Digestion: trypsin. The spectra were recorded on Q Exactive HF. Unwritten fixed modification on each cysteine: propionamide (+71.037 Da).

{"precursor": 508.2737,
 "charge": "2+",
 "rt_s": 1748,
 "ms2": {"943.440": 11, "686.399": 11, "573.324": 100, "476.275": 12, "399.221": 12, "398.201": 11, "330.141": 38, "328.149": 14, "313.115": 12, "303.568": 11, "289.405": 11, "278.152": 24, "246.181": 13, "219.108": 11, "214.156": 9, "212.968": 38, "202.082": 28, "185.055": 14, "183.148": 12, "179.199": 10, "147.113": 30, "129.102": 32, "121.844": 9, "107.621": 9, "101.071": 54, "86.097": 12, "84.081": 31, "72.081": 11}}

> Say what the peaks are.
y1+ +K 147.113
y2+ +V 246.181
y4+ +TE 476.275
y5+ +P 573.324
b2+ +SN 202.082
b3+ +Q 330.141
y1-H2O+ 129.102
y7-NH3++ 399.221
b2-NH3+ 185.055
b3-NH3+ 313.115
int(PTE) 328.149
imm(V) 72.081
imm(K-NH3) 84.081
imm(L/I) 86.097
imm(Q) 101.071

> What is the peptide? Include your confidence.
SNQIPTEVK
Estimated confidence: 99%

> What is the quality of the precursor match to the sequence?
Since the calculated m/z is 508.2746, the error works out to -1.7 ppm.

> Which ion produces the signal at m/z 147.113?
m/z 147.113 corresponds to y1+, i.e. the last residue (K), charge 1+.